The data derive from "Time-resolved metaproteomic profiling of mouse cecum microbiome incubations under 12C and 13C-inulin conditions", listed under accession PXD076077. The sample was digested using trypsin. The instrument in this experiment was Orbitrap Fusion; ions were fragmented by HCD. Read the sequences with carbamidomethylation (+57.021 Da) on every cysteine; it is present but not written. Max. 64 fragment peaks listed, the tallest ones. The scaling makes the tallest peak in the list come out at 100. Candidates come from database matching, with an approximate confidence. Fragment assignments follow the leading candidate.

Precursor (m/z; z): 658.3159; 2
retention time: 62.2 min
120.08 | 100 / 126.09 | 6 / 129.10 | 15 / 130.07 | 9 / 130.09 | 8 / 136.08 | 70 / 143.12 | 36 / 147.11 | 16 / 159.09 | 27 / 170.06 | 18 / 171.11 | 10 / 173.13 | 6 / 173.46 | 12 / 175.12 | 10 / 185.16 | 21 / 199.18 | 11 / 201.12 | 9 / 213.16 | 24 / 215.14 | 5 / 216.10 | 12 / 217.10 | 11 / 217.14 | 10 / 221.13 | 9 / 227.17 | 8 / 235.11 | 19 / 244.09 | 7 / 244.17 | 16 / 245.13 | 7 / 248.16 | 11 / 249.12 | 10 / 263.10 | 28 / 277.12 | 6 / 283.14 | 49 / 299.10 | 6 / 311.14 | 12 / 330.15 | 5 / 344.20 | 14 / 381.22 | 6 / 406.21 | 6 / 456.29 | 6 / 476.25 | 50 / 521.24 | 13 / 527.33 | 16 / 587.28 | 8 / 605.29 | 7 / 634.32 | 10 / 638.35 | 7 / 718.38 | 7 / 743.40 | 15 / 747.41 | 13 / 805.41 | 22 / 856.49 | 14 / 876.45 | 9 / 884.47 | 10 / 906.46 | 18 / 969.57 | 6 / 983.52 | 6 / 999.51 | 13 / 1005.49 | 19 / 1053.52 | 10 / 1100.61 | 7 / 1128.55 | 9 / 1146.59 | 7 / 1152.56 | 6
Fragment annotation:
  120.08 immonium F
  129.10 y1-H2O
  130.09 y1-NH3
  147.11 y1
  235.11 a2
  248.16 y2
  263.10 b2
  330.15 PMT internal
  476.25 y4
  587.28 y5-H2O
  605.29 y5
  718.38 y6
  805.41 y7
  906.46 y8
  1053.52 y9
Ranked matches:
- FDFTSLEPMTK - confident
Share of listed intensity explained: 33%
Cleavages seen: 8 of 10
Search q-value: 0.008
Precursor neutral mass: 1314.617 Da
Residues the ladder does not order: F1-D2, P8-M9
Probably mixed in: LVMLLTDAPAIR, 2+, precursor 656.89. Ions: y1 175.12, b2 213.16, b3 344.20, y4 456.29, y5 527.33, y7 743.40, y8 856.49, y9 969.57, y10 1100.61